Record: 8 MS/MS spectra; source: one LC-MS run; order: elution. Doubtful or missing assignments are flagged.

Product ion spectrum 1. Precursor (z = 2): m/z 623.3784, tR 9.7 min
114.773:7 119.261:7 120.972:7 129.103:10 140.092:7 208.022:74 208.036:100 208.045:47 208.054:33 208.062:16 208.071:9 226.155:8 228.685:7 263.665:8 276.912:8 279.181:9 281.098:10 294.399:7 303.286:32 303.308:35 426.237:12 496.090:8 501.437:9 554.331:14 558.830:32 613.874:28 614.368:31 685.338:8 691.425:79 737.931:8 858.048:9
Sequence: KPAEKPPPKPR isolated at M+1, 75%; alternatively other, 25%
Interpreted peaks: 226.155: b(2)+, 279.181: b(3)-H2O+, 426.237: b(4)+, 554.331: b(5)+, 558.830: y(10)++, 613.874: prec-H2O++, 614.368: prec-NH3++, 691.425: y(6)+

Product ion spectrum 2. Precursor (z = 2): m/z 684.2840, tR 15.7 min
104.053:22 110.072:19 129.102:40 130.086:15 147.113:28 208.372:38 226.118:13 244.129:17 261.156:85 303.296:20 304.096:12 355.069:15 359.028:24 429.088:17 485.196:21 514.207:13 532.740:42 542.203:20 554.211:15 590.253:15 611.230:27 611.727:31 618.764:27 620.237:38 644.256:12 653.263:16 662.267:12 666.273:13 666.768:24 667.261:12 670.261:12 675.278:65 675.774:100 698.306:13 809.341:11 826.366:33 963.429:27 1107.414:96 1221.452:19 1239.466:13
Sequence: MGDTHQNVSDNK with a sodium ion in place of a proton (+21.982 Da) (unlocalised), 90%
Interpreted peaks: 104.053: immonium M, 110.072: immonium H, 129.102: y(1)-H2O+, 130.086: y(1)-NH3+, 147.113: y(1)+, 244.129: y(2)-NH3+, 261.156: y(2)+, 304.096: b(3)+, 485.196: y(4)+, 514.207: a(5)+, 532.740: y(9)++, 542.203: b(5)+, 554.211: b(10)++, 590.253: y(10)++, 611.230: b(11)++, 611.727: b(11)++ iso1, 618.764: y(11)++, 670.261: b(6)+, 675.278: prec-H2O++, 675.774: prec-NH3++, 698.306: y(6)+, 809.341: y(7)-NH3+, 826.366: y(7)+, 963.429: y(8)+, 1107.414: b(10)+, 1221.452: b(11)+

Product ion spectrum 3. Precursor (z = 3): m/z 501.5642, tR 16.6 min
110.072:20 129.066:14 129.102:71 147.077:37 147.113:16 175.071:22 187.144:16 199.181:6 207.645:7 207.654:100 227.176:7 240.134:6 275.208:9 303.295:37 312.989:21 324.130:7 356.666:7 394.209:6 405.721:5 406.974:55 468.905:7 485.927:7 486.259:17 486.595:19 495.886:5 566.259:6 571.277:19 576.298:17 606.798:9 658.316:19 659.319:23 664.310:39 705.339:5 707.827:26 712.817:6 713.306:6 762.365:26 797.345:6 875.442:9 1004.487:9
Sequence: SSDAHELGEGDEKK isolated at M+1, 99%
Interpreted peaks: 110.072: immonium H, 129.102: y(1)-H2O+, 147.077: a(2)+, 147.113: y(1)+, 175.071: b(2)+, 275.208: y(2)+, 324.130: internal DAH, 571.277: y(10)++, 576.298: y(5)+, 606.798: y(11)++, 664.310: y(12)++, 705.339: y(6)+, 707.827: y(13)++, 762.365: y(7)+, 797.345: b(8)+, 875.442: y(8)+, 1004.487: y(9)+

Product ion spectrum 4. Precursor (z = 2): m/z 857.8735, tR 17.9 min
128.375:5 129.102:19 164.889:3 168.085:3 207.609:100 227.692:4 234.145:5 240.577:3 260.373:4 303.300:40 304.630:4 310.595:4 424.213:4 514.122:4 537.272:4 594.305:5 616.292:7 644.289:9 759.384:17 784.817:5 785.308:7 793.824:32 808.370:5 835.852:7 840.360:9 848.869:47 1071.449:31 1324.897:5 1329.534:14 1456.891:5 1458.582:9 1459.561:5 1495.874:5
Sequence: KQEEEPQDDTASTSK + a sodium ion in place of a proton (+21.982 Da) (site open), 90%
Interpreted peaks: 129.102: y(1)-H2O+, 234.145: y(2)+, 594.305: y(6)+, 616.292: a(5)+, 644.289: b(5)+, 784.817: b(14)++, 785.308: y(14)-NH3++, 793.824: y(14)++, 848.869: prec-H2O++, 1071.449: y(10)+, 1329.534: y(12)+, 1458.582: y(13)+

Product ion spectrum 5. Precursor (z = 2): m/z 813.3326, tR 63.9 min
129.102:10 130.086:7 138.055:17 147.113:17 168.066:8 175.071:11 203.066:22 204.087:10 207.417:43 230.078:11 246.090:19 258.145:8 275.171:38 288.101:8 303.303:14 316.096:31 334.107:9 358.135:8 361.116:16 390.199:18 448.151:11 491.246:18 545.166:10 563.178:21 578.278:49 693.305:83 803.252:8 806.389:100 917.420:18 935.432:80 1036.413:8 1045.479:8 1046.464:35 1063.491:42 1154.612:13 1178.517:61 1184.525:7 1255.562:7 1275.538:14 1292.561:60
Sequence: DSMNDQELDSTDGAK, 99%
Interpreted peaks: 129.102: y(1)-H2O+, 130.086: y(1)-NH3+, 147.113: y(1)+, 175.071: a(2)+, 203.066: b(2)+, 230.078: internal ND, 246.090: internal MN, 258.145: y(3)-NH3+, 275.171: y(3)+, 316.096: b(3)-H2O+, 334.107: b(3)+, 358.135: internal NDQ, 361.116: internal MND, 390.199: y(4)+, 448.151: b(4)+, 491.246: y(5)+, 545.166: b(5)-H2O+, 563.178: b(5)+, 578.278: y(6)+, 693.305: y(7)+, 803.252: b(7)-NH3+, 806.389: y(8)+, 917.420: y(9)-H2O+, 935.432: y(9)+, 1045.479: y(10)-H2O+, 1046.464: y(10)-NH3+, 1063.491: y(10)+, 1178.517: y(11)+, 1275.538: y(12)-NH3+, 1292.561: y(12)+

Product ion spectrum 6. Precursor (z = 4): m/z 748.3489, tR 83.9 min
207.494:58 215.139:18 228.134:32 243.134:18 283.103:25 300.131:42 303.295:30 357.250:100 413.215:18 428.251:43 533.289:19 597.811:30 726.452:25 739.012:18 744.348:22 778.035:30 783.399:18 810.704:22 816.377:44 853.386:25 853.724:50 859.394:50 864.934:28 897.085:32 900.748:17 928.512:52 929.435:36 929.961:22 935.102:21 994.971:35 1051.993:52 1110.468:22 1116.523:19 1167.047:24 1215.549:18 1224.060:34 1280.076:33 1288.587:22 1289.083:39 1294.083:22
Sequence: NANLEDTQNMEYKQDEHSDQQLPLK isolated at M+2, 98%
Interpreted peaks: 215.139: internal LE-CO, 228.134: internal NL, 243.134: internal LE, 283.103: b(3)-NH3+, 300.131: b(3)+, 357.250: y(3)+, 413.215: b(4)+, 533.289: y(9)++, 597.811: y(10)++, 726.452: y(6)+, 744.348: y(18)+++, 778.035: y(19)+++, 783.399: y(13)++, 816.377: y(20)+++, 859.394: y(21)+++, 864.934: y(14)++, 897.085: y(22)+++, 928.512: y(8)+, 935.102: y(23)+++, 994.971: y(16)++, 1051.993: y(17)++, 1215.549: y(20)-NH3++, 1224.060: y(20)++, 1280.076: y(21)-NH3++, 1288.587: y(21)++, 1289.083: y(21)++ iso1

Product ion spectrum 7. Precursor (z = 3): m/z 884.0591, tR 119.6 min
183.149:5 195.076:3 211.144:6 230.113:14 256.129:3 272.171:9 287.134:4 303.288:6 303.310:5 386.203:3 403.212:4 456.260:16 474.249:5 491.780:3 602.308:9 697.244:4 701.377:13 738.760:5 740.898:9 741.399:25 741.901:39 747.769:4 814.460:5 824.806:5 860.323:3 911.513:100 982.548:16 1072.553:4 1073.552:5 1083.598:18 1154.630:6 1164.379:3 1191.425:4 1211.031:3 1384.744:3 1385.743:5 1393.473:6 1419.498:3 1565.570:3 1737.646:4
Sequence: TQGVDGDHC(mmts)MTSDTATAPLVQAMPR isolated at M+2, 99%
Interpreted peaks: 183.149: internal PL-CO, 211.144: internal PL, 230.113: b(2)+, 272.171: y(2)+, 287.134: b(3)+, 386.203: b(4)+, 403.212: y(3)+, 456.260: y(8)++, 474.249: y(4)+, 491.780: y(9)++, 602.308: y(5)+, 697.244: b(13)++, 701.377: y(6)+, 738.760: b(14)-H2O++, 747.769: b(14)++, 814.460: y(7)+, 824.806: b(16)-H2O++, 860.323: b(17)-H2O++, 911.513: y(8)+, 982.548: y(9)+, 1083.598: y(10)+, 1154.630: y(11)+, 1191.425: b(11)+, 1393.473: b(13)+, 1565.570: b(15)+, 1737.646: b(17)+

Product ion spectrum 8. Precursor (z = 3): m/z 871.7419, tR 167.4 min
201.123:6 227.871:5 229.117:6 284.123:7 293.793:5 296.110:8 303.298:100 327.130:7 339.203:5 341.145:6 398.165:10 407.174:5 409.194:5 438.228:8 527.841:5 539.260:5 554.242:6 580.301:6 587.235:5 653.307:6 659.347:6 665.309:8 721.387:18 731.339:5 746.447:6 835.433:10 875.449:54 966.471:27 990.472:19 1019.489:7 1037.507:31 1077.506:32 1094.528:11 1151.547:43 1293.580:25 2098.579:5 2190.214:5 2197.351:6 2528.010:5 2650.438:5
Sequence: DIIEHLNMAGGPADTSDPLQQIC(mmts)K isolated at M+1, 99%
Interpreted peaks: 201.123: a(2)+, 229.117: b(2)+, 284.123: internal PAD, 296.110: y(2)+, 339.203: internal PLQ, 341.145: internal GPAD, 409.194: y(3)+, 438.228: y(7)++, 539.260: y(9)++, 587.235: internal PADTSD, 665.309: y(5)+, 721.387: b(6)+, 731.339: y(13)++, 835.433: b(7)+, 875.449: y(7)+, 966.471: b(8)+, 990.472: y(8)+, 1019.489: b(9)-H2O+, 1037.507: b(9)+, 1077.506: y(9)+, 1094.528: b(10)+, 1151.547: b(11)+, 1293.580: y(11)+

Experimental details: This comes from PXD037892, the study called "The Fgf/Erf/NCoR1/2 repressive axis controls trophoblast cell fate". Sampled organism(s): Mus musculus. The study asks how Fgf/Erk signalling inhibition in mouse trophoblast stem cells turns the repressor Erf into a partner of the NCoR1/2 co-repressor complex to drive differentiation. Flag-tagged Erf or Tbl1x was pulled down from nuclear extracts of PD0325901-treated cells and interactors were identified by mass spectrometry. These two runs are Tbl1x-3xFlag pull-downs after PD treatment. Sample conditions: strain: TSGFP trophoblast stem cell line; material: trophoblast stem cells; genotype: Tbl1x-3xFlag overexpression; treatment: PD0325901; dose: 3 µM; extract: anti-FLAG co-immunoprecipitation of nuclear extract, on-bead digest; method: Q Exactive HF. Protease used: trypsin. Fragment ions were generated by HCD.